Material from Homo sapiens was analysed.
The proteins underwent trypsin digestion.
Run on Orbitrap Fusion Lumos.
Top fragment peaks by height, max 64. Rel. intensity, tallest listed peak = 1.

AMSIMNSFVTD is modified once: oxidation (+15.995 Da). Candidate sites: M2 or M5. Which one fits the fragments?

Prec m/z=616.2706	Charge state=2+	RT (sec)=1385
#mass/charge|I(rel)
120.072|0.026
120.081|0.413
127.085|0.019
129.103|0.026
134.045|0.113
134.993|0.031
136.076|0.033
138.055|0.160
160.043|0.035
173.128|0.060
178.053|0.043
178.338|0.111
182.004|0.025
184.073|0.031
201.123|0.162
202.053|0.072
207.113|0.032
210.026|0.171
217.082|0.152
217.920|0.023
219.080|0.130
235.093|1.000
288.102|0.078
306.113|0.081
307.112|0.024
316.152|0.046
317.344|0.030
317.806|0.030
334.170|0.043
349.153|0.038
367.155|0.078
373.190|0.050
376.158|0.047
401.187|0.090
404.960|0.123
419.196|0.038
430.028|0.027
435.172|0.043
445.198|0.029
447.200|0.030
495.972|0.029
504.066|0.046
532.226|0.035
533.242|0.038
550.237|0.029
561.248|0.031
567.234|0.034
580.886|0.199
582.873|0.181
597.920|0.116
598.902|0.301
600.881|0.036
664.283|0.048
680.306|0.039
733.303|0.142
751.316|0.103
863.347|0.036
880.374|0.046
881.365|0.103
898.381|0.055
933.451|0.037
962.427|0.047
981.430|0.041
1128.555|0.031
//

Position of the modification: M2. Written out: AM(+15.99)SIMNSFVTD. A fit to b2+ at 219.080, b3+ at 306.113 and b4+ at 419.196 is obtained with M2 and not with M5.

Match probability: 0.99
Ion assignments: imm(F) at 120.08, y1+ at 134.05, internal SI-CO at 173.13, internal SI at 201.12, y2-H2O+ at 217.08, b2+ at 219.08, y2+ at 235.09, b3-H2O+ at 288.10, b3+ at 306.11, y3-H2O+ at 316.15, internal NSF at 349.15, b4-H2O+ at 401.19, b4+ at 419.20, b5-H2O+ at 532.23, b5+ at 550.24, b6+ at 664.28, b7-H2O+ at 733.30, b7+ at 751.32, b8-H2O+ at 880.37, b8+ at 898.38, b9-CH4SO+ at 933.45